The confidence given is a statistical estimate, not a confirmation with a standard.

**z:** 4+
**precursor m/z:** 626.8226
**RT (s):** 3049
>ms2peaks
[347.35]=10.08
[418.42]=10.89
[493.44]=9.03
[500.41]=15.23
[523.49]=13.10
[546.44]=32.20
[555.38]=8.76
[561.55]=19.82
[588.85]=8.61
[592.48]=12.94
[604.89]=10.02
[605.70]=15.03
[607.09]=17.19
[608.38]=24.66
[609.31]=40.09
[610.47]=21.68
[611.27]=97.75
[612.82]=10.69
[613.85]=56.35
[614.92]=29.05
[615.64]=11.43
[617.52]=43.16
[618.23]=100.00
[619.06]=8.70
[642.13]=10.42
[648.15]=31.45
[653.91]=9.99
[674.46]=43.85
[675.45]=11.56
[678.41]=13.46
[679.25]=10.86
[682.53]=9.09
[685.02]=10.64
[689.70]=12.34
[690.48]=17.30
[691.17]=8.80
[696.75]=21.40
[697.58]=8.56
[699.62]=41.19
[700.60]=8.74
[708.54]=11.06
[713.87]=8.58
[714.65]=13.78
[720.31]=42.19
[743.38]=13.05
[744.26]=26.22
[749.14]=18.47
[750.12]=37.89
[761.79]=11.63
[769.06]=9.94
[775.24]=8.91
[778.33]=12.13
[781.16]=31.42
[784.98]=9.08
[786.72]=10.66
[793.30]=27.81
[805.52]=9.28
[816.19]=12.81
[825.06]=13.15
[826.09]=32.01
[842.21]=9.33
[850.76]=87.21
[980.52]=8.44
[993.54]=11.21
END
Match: KDQVEVEELKQATSNMQQASLK
Reliability: near certain, 99%
PTMs: none
Formula: C104H178N30O39S
Precursor error: +1.0 ppm
Intensity explained: 32%
Bonds covered: 6 of 21
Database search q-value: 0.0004
Neutral mass: 2503.261 Da
Order not shown by the fragments: K1-T13, S14-N15, S20-K22
Fragment annotation: 347.35 [y3]; 418.42 [y4]; 546.44 [y5]; 611.27 [b16^3+]; 653.91 [y12^2+ or b17^3+]; 674.46 [y6]; 675.45 [y6 iso1]; 699.62 [b12^2+ or b6]; 720.31 [b19^3+]; 750.12 [b13^2+]; 805.52 [y7]; 850.76 [b15^2+]

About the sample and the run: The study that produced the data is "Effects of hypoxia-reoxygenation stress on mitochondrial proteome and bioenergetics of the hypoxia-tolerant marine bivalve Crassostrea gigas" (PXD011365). Species sampled: Magallana gigas. Experimental condition: material: gill mitochondria. Peptides were produced with trypsin as the protease. Fragmentation was carried out by CID. Expect fragment mass errors of up to 0.5 m/z.